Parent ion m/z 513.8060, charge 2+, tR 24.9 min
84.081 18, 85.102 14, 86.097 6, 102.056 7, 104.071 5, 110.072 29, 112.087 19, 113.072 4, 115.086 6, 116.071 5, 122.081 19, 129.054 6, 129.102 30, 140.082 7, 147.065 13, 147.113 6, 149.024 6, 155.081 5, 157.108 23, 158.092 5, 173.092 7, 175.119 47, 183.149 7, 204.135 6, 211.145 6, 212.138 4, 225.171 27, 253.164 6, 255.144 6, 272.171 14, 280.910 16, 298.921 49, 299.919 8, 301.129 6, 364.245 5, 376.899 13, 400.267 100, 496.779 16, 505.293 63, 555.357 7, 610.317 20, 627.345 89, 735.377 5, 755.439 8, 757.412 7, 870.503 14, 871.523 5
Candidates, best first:
1. RLIEDKPR (confident, 99%)
PTMs: none
Calculated mass: 1025.5982 Da
Precursor mass error: -0.7 ppm
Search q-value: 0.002
Organism: Homo sapiens
Peptide ends: one end was not made by the enzyme
Order not shown by the fragments: I3-D5
Interpreted peaks: 175.119 y1; 272.171 y2; 400.267 y3; 757.412 y6; 870.503 y7; 627.345 b5; 755.439 b6; 157.108 y1-H2O; 158.092 y1-NH3; 255.144 y2-NH3; 253.164 b2-NH3; 610.317 b5-NH3; 505.293 prec-NH3++; 84.081 Imm-K-NH3; 86.097 Imm-L/I; 102.056 Imm-E; 112.087 Imm-R-NH3

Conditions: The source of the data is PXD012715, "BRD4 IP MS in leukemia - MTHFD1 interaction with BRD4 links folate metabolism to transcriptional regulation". This sample is of Homo sapiens origin. Sample conditions: material: nuclear extract of leukemia cells; treatment: anti-BRD4 pull-down; extract: BRD4 immunopurification, on-bead digest. Enzymatic digestion was performed using trypsin. Fragment spectra were generated by HCD and measured on Q Exactive.